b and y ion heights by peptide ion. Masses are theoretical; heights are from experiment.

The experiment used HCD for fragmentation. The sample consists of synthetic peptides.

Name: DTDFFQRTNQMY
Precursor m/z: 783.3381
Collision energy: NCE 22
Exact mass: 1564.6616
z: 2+
m/z          Int. [%]     Ion
1384.595     6            b11
1349.594     6            y10
1253.555     48           b10
1234.567     7            y9
1125.496     19           b9
1087.499     31           y8
1011.453     14           b8
940.431      25           y7
910.405      14           b7
812.372      22           y6
754.304      7            b6
692.801      45           b11²⁺
675.301      6            y10²⁺
656.271      4            y5
627.281      100          b10²⁺
626.246      11           b5
617.787      3            y9²⁺
563.252      8            b9²⁺
555.223      4            y4
479.177      17           b4
441.180      6            y3
332.109      22           b3
313.122      34           y2
217.082      8            b2
182.081      14           y1
$$$$

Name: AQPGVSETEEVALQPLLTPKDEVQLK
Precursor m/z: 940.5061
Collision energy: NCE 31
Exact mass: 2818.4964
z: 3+
m/z          Int. [%]     Ion
1921.100     1            y17
1792.058     2            y16
1692.990     7            y15
1621.952     6            y14
1508.868     7            y13
1380.810     87           y12
1310.708     31           y24²⁺
1283.757     5            y11
1262.181     4            y23²⁺
1233.671     3            y22²⁺
1198.559     1            b12
1184.136     19           y21²⁺
1170.673     17           y10
1140.620     6            y20²⁺
1127.521     2            b11
1076.099     12           y19²⁺
1057.589     30           y9
1025.575     7            y18²⁺
961.054      8            y17²⁺
956.541      50           y8
896.533      11           y16²⁺
846.998      18           y15²⁺
811.480      9            y14²⁺
770.368      2            b8
754.938      6            y13²⁺
731.393      7            y6
690.909      54           y12²⁺
669.320      9            b7
642.382      1            y11²⁺
616.366      11           y5
585.840      4            y10²⁺
540.278      3            b6
529.298      11           y9²⁺
487.324      10           y4
478.774      16           y8²⁺
453.246      14           b5
430.248      2            y7²⁺
388.255      11           y3
354.177      10           b4
297.156      1            b3
260.197      20           y2
200.103      100          b2
147.113      15           y1
$$$$

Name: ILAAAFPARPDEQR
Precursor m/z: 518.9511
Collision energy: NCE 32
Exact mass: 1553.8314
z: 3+
m/z          Int. [%]     Ion
968.491      1            y8
721.381      20           y13²⁺
664.839      100          y12²⁺
644.300      2            y5
629.320      21           y11²⁺
593.802      12           y10²⁺
558.283      7            y9²⁺
484.749      7            y8²⁺
432.220      7            y3
400.704      1            y6²⁺
369.250      1            b4
303.178      9            y2
298.213      3            b3
227.175      12           b2
175.119      4            y1
$$$$

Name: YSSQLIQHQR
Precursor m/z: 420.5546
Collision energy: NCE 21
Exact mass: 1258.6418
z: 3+
m/z          Int. [%]     Ion
922.522      1            y7
794.463      5            y6
692.361      1            b6
681.379      7            y5
579.277      2            b5
568.295      13           y4
548.797      100          y9²⁺
505.281      80           y8²⁺
466.193      1            b4
461.764      6            y7²⁺
440.236      8            y3
397.735      8            y6²⁺
341.193      4            y5²⁺
338.135      1            b3
303.178      4            y2
284.651      1            y4²⁺
251.103      13           b2
220.622      1            y3²⁺
175.119      2            y1
$$$$

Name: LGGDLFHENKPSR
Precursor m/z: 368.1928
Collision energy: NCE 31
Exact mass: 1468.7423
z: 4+
m/z          Int. [%]     Ion
867.443      8            y7
730.384      33           y6
650.326      6            y11²⁺
621.815      30           y10²⁺
601.342      19           y5
564.301      29           y9²⁺
507.759      79           y8²⁺
492.233      3            b9²⁺
487.299      7            y4
452.893      9            y12³⁺
434.225      100          y7²⁺
433.886      12           y11³⁺
414.879      8            y10³⁺
376.537      6            y9³⁺
365.696      5            y6²⁺
359.204      87           y3
343.161      7            b4
338.842      3            y8³⁺
301.174      7            y5²⁺
289.819      4            y7³⁺
262.151      9            y2
180.106      15           y3²⁺
175.119      18           y1
171.113      7            b2
$$$$

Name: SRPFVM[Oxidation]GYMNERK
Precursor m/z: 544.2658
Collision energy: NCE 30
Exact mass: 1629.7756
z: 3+
m/z          Int. [%]     Ion
1044.460     13           y8
954.450      16           b8
897.425      85           y7
840.403      20           y6
791.387      50           b7
742.842      10           b12²⁺
734.365      13           b6
694.328      21           y11²⁺
677.340      100          y5
587.330      95           b5
546.299      60           y4
522.734      21           y8²⁺
488.262      55           b4
449.216      31           y7²⁺
420.705      17           y6²⁺
396.197      26           b7²⁺
367.686      33           b6²⁺
339.174      12           y5²⁺
303.214      14           y2
294.169      12           b5²⁺
273.653      10           y4²⁺
244.140      18           b2
147.113      48           y1
$$$$